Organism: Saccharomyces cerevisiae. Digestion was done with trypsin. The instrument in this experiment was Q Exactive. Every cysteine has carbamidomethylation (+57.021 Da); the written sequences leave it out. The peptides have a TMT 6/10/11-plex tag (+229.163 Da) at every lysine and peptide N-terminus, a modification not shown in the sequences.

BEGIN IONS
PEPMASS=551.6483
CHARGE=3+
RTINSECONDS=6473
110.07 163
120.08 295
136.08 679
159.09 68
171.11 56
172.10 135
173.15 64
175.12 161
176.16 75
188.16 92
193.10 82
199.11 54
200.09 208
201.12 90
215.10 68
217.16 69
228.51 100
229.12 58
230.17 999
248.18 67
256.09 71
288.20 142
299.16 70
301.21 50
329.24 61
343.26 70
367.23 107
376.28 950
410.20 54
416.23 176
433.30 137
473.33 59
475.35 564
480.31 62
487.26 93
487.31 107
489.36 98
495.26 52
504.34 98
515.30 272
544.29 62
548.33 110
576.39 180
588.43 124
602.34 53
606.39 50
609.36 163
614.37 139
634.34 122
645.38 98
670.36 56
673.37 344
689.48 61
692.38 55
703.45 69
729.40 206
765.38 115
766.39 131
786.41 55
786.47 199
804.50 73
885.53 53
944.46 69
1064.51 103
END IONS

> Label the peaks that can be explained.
[(376.28, "y1 +K"), (433.30, "y2 +G"), (217.16, "y2(2+)"), (548.33, "y3 +D"), (645.38, "y4 +P"), (367.23, "b1 +H"), (480.31, "b2 +I"), (609.36, "b3 +E"), (110.07, "Imm-H"), (230.17, "cleaved tag")]

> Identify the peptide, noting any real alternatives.
HIELQTGPDGK (99%)

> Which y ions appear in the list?
y1, y2, y3 and y4.

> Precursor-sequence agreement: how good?
The computed m/z is 551.6506; the error is therefore -4.1 ppm.

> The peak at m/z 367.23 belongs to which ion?
Peak m/z 367.23 -> b1: the first residue (H), charge 1+.